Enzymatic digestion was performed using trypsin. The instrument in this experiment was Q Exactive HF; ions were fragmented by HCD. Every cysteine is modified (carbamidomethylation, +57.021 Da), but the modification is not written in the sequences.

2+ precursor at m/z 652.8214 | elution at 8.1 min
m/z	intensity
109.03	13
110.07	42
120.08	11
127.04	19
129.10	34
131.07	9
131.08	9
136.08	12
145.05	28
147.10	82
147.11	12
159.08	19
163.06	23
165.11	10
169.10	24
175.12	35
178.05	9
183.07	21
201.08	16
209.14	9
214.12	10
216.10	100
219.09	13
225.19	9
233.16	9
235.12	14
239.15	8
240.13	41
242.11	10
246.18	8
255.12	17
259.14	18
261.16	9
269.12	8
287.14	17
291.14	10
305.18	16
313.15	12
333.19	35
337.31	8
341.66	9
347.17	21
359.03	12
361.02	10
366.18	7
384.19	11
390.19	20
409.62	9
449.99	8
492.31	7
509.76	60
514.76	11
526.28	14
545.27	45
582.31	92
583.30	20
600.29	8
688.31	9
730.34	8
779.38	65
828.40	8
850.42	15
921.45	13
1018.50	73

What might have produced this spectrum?
1. SAGAPAAPHPDTGR	0.99

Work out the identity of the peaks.
immonium H (110.07); a2 (131.08); b2 (159.08); internal AP (169.10); y1 (175.12); b3 (216.10); internal PH (235.12); internal APA (240.13); a4 (259.14); b4-H2O (269.12); b4 (287.14); y3 (333.19); b5-H2O (366.18); b5 (384.19); y7^2 (390.19); y10^2 (509.76); y5 (545.27); y13-H2O^2 (600.29); y7 (779.38); y8 (850.42); y9 (921.45); y10 (1018.50)

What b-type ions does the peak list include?
b2, b3, b4 and b5.

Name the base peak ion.
Ion: b3. m/z: 216.10. Corresponds to the first 3 residues (SAG), charge 1+.

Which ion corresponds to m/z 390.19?
The peak at m/z 390.19 comes from y7^2, that is, the last 7 residues (PHPDTGR), charge 2+.

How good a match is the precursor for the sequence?
Theoretical m/z 652.8207; mass error +1.0 ppm.